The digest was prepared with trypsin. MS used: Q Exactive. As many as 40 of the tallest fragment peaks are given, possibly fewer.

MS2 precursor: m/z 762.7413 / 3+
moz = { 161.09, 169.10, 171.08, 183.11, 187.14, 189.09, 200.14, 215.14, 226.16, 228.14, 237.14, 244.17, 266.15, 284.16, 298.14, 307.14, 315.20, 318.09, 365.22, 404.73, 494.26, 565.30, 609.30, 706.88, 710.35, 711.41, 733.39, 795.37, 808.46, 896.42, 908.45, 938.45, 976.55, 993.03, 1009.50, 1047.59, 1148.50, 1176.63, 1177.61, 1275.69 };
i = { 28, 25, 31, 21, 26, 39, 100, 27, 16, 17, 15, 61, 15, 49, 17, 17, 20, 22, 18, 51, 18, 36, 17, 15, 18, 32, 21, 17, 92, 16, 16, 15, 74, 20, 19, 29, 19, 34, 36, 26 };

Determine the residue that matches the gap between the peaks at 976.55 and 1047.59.
Difference 71.04, in line with alanine (A) (residue mass 71.04).

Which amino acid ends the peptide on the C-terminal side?
Lysine, i.e. K.

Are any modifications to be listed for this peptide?
No, none.

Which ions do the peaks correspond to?
y_2	244.17
y_3	315.20
y_7	711.41
y_8	808.46
y_8++	404.73
y_10	976.55
y_11	1047.59
y_12	1176.63
y_13	1275.69
y_14++	706.88
y_20++	993.03
b_2	189.09
y_2-H2O	226.16
b_2-H2O	171.08
b_3-H2O	284.16
a_2	161.09
AP internal	169.10
TL-CO internal	187.14
TL internal	215.14
HV internal	237.14
PAP internal	266.15
EAP internal	298.14
PPAV internal	365.22
PPAVE internal	494.26
PPAVEA internal	565.30

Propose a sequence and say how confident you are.
STLTSDGVLHVEAPAPPAVEAPK, confident, 99%